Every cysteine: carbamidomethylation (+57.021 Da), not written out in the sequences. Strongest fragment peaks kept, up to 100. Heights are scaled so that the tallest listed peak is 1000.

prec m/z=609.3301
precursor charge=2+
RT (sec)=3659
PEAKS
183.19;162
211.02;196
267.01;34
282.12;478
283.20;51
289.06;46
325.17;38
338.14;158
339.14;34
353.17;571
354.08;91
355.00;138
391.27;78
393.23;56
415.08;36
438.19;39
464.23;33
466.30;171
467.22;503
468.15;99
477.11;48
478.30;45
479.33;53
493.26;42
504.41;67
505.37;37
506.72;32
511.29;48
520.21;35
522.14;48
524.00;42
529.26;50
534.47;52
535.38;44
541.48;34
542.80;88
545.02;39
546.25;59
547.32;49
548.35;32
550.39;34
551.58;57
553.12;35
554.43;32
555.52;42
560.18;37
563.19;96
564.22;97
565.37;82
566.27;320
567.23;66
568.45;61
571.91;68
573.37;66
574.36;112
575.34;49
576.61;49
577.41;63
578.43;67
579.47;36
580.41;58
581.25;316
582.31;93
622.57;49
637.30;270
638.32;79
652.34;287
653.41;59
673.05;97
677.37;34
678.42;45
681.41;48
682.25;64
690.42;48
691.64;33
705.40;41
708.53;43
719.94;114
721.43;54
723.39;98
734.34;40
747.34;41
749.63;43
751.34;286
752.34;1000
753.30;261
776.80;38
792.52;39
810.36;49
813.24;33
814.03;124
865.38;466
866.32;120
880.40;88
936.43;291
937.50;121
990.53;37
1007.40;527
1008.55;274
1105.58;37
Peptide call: (+26)-ALAALDAVEYR
Confidence in the match: highly likely
Calculated monoisotopic mass: 1216.6452 Da; Mass error: +0.4 ppm; Bond coverage: 8 of 10; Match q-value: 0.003; Protein match: Glycosomal membrane protein (TCDM_14211, V5BEE7)
Fragment ions: 183.19 a(2); 211.02 b(2); 282.12 b(3); 325.17 a(4); 338.14 y(2); 353.17 b(4); 354.08 b(4) isotope; 466.30 b(5); 467.22 y(3); 468.15 y(3) isotope; 563.19 b(6)-H2O; 566.27 y(4); 567.23 y(4) isotope; 581.25 b(6); 582.31 b(6) isotope; 637.30 y(5); 638.32 y(5) isotope; 652.34 b(7); 653.41 b(7) isotope; 723.39 a(8); 751.34 b(8); 752.34 y(6); 753.30 y(6) isotope; 865.38 y(7); 866.32 y(7) isotope; 880.40 b(9); 936.43 y(8); 937.50 y(8) isotope; 1007.40 y(9); 1008.55 y(9) isotope

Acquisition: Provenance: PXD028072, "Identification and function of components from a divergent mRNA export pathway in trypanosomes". The sample material stems from Trypanosoma cruzi Dm28c. Experimental condition: strain: Dm28c; genotype: wild type. Enzyme used for proteolysis: trypsin. Mass spectrometer: LTQ Orbitrap XL ETD. Expect fragment mass errors of up to 0.5 m/z.